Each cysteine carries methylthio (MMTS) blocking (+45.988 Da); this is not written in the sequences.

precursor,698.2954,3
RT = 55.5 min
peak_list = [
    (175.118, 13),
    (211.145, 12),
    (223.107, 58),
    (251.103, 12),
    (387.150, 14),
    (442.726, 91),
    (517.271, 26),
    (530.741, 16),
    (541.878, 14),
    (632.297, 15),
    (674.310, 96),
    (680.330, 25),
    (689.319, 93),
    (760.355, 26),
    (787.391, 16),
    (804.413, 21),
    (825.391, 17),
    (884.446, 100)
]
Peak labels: 689.319 = y(6); 760.355 = y(7); 517.271 = y(4); 632.297 = y(5); 387.150 = internal PSSD; 175.118 = y(1)
Possible peptides:
1) IDEEM[Oxidation]AAPSSDGNAGDDNLR: 90%
Modified residues: oxidation on M5 | Molecular formula: C81H129N25O38S | Calculated monoisotopic mass: 2091.8651 Da | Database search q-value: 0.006 | Taxon: Saccharomyces cerevisiae

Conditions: This one is from Saccharomyces cerevisiae. Sample conditions: material: whole cell lysate, affinity pulldown eluate; medium: YPD; time: mid-exponential phase. enzyme=trypsin. The mass spectrometer used for acquisition was Q Exactive.